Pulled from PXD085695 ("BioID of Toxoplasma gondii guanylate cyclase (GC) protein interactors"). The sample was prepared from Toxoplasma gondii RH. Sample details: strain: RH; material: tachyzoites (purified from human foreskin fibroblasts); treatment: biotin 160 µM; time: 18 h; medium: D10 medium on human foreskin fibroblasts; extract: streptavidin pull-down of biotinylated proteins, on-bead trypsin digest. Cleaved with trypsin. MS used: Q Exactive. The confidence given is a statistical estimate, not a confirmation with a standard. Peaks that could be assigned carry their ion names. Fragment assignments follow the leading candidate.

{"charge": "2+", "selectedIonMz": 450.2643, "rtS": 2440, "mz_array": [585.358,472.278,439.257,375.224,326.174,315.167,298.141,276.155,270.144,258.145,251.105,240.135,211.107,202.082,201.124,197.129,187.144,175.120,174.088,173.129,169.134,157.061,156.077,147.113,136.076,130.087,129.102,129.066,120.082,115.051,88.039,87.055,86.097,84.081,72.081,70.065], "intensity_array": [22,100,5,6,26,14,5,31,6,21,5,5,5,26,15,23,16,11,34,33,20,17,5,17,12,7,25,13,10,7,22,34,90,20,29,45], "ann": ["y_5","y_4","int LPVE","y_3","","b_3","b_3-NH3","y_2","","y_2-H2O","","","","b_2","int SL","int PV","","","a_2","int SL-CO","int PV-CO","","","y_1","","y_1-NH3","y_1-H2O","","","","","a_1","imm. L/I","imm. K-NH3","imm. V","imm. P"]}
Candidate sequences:
* NSLLPVEK (prob. 99%)
Modified residues: none
Chemical formula: C40H70N10O13
Precursor error: +1.8 ppm
Protein's organism: Toxoplasma gondii
Stretches of unproven order: N1-S2